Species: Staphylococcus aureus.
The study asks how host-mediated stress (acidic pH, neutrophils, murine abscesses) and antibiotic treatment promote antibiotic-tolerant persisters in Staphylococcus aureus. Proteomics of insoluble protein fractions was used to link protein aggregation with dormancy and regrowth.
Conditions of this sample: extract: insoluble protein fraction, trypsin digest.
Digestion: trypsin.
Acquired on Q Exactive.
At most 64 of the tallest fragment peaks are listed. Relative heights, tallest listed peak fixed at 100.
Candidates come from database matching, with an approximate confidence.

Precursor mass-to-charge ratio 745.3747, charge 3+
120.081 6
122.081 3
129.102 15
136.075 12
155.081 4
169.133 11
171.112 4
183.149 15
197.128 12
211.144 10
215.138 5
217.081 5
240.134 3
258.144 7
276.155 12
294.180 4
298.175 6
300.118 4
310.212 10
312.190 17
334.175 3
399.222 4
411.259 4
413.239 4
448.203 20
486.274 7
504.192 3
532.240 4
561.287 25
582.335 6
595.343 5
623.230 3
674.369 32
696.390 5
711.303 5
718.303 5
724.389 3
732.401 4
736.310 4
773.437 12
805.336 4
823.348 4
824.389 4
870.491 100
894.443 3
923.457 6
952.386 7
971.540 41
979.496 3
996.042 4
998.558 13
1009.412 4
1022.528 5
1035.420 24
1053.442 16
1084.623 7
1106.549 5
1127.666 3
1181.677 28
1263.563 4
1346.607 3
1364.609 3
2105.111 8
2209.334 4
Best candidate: LGYDTGESETPITPVIIGDEK
Chance of being right: 99%
Modified residues: none
Calculated mass: 2233.1002 Da
Error: +0.9 ppm
Share of listed intensity explained: 83%
Backbone bonds with an ion: 14 of 20
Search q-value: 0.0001
Protein: Putative pyridoxal phosphate-dependent acyltransferase (SAV0550, P60121)
Organism: Staphylococcus aureus
Observed mass: 2233.102 Da
Fragment matches:
y2: 276.155
y4: 448.203
y5: 561.287
y6: 674.369
y7: 773.437
y8: 870.491
y9: 971.540
y9 2+: 486.274
y10: 1084.623
y11: 1181.677
b2: 171.112
b3: 334.175
b7: 736.310
b8: 823.348
b9: 952.386
b10: 1053.442
b12: 1263.563
b13: 1364.609
y1-H2O: 129.102
y2-H2O: 258.144
y11-H2O 2+: 582.335
b5-H2O: 532.240
b7-H2O: 718.303
b8-H2O: 805.336
b10-H2O: 1035.420
b13-H2O: 1346.607
internal-PV-CO: 169.133
internal-PI-CO: 183.149
internal-PV: 197.128
internal-PI: 211.144
internal-IT: 215.138
internal-DT: 217.081
internal-TPI-H2O: 294.180
internal-TPV: 298.175
internal-PVI: 310.212
internal-TPI: 312.190
internal-IIGD: 399.222
internal-ITPV: 411.259
internal-TPIT: 413.239
internal-PVIIGD: 595.343
imm(Y): 136.075